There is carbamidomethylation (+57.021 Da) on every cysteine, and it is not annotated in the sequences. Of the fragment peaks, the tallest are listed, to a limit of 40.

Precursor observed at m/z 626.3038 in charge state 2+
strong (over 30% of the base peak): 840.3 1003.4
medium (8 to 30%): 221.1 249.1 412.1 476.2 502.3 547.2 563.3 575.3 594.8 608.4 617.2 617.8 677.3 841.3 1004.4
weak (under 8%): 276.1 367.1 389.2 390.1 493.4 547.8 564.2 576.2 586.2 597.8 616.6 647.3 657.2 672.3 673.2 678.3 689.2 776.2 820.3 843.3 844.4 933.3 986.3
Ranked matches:
- TFYYNSSLTR - 99%
Mods: none
Intensity explained: 81%
Cleavages seen: 7 of 9
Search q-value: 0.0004
Fragment matches: 276.1 y2, 389.2 y3, 476.2 y4, 563.3 y5, 677.3 y6, 840.3 y7, 1003.4 y8, 502.3 y8^2+, 249.1 b2, 412.1 b3, 575.3 b4, 689.2 b5, 776.2 b6, 986.3 y8-17, 672.3 b5-17, 221.1 a2, 547.2 a4, 617.2 precursor-18^2+, 564.2 y5 M+1, 678.3 y6 M+1, 841.3 y7 M+1, 1004.4 y8 M+1

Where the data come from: Sample details: run type: standard; material: synthetic tryptic peptide pool. How were the spectra acquired? On Orbitrap Fusion ETD, using CID. Fragment m/z values are accurate only to about 0.5. No biological sample was used; the peptides were synthesised.